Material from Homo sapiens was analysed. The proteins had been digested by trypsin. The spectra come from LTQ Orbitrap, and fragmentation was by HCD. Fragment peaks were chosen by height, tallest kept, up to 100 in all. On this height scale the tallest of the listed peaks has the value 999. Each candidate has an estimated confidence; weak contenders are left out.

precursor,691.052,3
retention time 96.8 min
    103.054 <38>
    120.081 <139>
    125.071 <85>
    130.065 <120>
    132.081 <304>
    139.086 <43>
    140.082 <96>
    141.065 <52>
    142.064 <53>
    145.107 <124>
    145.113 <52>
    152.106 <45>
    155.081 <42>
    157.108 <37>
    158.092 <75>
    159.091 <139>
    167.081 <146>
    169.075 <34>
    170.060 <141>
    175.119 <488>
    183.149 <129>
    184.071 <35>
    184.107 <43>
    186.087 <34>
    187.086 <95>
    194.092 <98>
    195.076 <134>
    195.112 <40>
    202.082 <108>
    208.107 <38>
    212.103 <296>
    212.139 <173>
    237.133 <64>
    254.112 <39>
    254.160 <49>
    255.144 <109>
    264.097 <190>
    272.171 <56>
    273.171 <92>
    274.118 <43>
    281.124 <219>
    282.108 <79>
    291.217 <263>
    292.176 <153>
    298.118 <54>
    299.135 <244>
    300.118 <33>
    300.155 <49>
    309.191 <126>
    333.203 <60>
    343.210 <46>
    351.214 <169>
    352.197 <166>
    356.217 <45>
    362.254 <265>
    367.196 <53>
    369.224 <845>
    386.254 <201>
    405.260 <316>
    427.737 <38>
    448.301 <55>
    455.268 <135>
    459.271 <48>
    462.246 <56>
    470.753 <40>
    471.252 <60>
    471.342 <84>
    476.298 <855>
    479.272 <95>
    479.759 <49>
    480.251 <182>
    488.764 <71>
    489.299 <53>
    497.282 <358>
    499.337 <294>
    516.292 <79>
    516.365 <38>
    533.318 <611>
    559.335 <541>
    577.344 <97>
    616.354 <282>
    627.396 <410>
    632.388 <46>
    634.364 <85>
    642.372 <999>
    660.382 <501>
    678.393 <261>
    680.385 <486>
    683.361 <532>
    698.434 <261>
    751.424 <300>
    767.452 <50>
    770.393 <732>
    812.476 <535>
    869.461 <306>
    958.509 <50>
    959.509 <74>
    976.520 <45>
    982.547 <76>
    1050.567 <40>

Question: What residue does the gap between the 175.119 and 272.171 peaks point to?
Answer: Delta = 97.052; match: proline (P) (residue mass 97.053).

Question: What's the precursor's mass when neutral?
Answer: The value is 2070.134 Da, the product of (m/z − 1.00728) and 3.

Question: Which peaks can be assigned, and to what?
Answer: 120.081 = imm. F, 145.107 = tag ion, 157.108 = y1-H2O, 158.092 = y1-NH3, 159.091 = imm. W, 175.119 = y1, 184.071 = int NS-H2O, 184.107 = int PN-CO, 195.112 = int PP, 202.082 = int NS, 212.103 = int PN, 254.160 = y2-H2O, 255.144 = y2-NH3, 272.171 = y2, 274.118 = int SW, 281.124 = int PNS-H2O, 292.176 = b1, 299.135 = int PNS, 300.155 = int TTP, 351.214 = y3-H2O, 352.197 = y3-NH3, 369.224 = y3, 405.260 = b2, 448.301 = a3, 476.298 = b3, 479.272 = y4-H2O, 480.251 = y4-NH3, 497.282 = y4, 559.335 = b4-H2O, 577.344 = b4, 660.382 = b5-H2O, 678.393 = b5, 683.361 = y5, 770.393 = y6, 869.461 = y7, 958.509 = b8-H2O, 976.520 = b8, 982.547 = y8

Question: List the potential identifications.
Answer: [iTRAQ4plex]-FLATTPNSLLVSWQPPR
ID confidence: 0.99

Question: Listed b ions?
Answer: b1, b2, b3, b4, b5 and b8.

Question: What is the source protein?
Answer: Fibronectin (FN1, P02751), residues 2002 to 2018.

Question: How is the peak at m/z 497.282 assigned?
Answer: mz=497.282; ion=y4; description=the last 4 residues (QPPR), charge 1+

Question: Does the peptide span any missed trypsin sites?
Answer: Zero missed sites.